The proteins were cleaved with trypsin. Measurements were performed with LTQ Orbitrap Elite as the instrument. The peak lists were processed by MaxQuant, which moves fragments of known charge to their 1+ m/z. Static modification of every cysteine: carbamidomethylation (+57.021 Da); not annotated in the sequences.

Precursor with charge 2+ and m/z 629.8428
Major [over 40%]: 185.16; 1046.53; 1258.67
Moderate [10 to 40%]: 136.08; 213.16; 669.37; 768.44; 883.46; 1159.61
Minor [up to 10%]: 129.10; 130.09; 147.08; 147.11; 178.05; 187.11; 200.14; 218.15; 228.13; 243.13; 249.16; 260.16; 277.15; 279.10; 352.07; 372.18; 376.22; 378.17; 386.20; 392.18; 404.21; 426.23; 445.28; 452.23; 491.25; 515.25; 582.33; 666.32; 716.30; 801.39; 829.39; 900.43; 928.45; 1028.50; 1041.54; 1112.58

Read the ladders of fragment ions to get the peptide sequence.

Since the precursor at m/z 629.8428 has charge 2+, its neutral mass is 1257.671 Da.

Here is the y series, read from the C-terminus and starting from water plus a proton (19.018):
y1 147.11: +128.09 = K
y2 218.15: +71.04 = A
y4 445.28: +227.13 = tentatively A + R, or L/I + N, or Q + V, order unknown
y5 582.33: +137.05 = H
y6 669.37: +87.04 = S
y7 768.44: +99.07 = V
y8 883.46: +115.02 = D
y9 1046.53: +163.07 = Y
y10 1159.61: +113.08 = L/I
Gap from the last y ion to MH+: 99.07 = V

Beginning at a proton (1.007), read the b ions from the N-terminus:
b2 213.16: +212.15 = tentatively L/I + V, order unknown
b3 376.22: +163.06 = Y
b4 491.25: +115.03 = D
b? 928.45: +437.20 = an unassigned stretch
b? 1041.54: +113.09 = L/I
b? 1112.58: +71.04 = A
From the end of the b ladder to the whole peptide (MH+, less water): 128.09 = K

Joining the ladders at b 928.45 and y 445.28: 114.04 = N

The matched sequence, VIYDVSHNIAK, has a theoretical mass of 1257.672 Da. The masses do not tell L from I, so that choice is not read from the ladders.

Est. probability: 99%
Peak identities:
mz,ion
129.10,y1-H2O
130.09,y1-NH3
136.08,imm(Y)
147.11,y1
185.16,a2
187.11,int VS
200.14,y2-H2O
213.16,b2
218.15,y2
228.13,int NI
249.16,int IY-CO
277.15,int IY
279.10,int YD
376.22,b3
378.17,int YDV
392.18,int IYD
445.28,y4
452.23,int SHNI
491.25,b4
515.25,y9-NH3^2
582.33,y5
669.37,y6
768.44,y7
883.46,y8
928.45,b8
1041.54,b9
1046.53,y9
1112.58,b10
1159.61,y10
1258.67,prec